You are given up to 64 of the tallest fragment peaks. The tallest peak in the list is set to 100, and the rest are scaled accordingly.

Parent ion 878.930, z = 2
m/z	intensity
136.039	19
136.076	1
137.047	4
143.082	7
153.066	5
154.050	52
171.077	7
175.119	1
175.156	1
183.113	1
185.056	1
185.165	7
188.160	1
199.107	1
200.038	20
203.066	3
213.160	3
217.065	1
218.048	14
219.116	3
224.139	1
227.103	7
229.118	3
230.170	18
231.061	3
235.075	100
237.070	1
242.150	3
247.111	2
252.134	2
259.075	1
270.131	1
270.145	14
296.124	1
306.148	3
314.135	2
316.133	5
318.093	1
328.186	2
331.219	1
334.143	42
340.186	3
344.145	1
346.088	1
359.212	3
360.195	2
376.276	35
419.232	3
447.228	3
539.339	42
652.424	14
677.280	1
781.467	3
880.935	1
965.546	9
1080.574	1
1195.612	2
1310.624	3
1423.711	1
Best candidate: SM[+15.9949]VLDDDSPEIYK[+229.1629]
Certainty: very strong, 99%
Also possible: n/a
Mods: oxidation on M2 and a TMT 6/10/11-plex tag on K13 | Molecular formula: C73[13C]4H122N15[15N]O28S | Calculated monoisotopic mass: 1755.8440 Da | Intensity explained: 72% | Organism: Mus musculus
Fragment matches:
mz,ion
235.075,b(2)
334.143,b(3)
539.339,y(2)
376.276,y(1)
230.170,cleaved tag
652.424,y(3)
270.145,b(3)-CH4SO
965.546,y(6)
185.165,int(VL-CO)
171.077,b(2)-CH4SO
227.103,int(PE)
316.133,b(3)-H2O
231.061,int(DD)
340.186,int(PEI)
1310.624,y(9)
219.116,int(M[+15.9949]V-CO)
306.148,a(3)
213.160,int(VL)
781.467,y(4)
203.066,int(DS)
419.232,a(4)
447.228,b(4)
229.118,int(LD)
360.195,int(M[+15.9949]VL)
328.186,int(VLD)
247.111,int(M[+15.9949]V)
314.135,int(SPE)
1195.612,y(8)
217.065,b(2)-H2O
136.076,imm Y
185.056,int(DS-H2O)
1080.574,y(7)
344.145,int(LDD)
318.093,int(DDS)
199.107,int(PE-CO)
1423.711,y(10)
677.280,b(6)
296.124,int(SPE-H2O)
346.088,int(DDD)

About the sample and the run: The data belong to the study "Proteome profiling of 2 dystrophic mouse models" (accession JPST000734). The sample material stems from Mus musculus. Conditions of this sample: strain: C57BL/6 background; material: tibialis anterior muscle; health: mixed: healthy and Duchenne muscular dystrophy models; multiplexed genotypes: wild type, mdx, mdx52 (3 mice each); fraction: IEF fraction 09. Digestion of the proteins employed trypsin. Tandem mass spectra were obtained on Q Exactive by means of HCD fragmentation.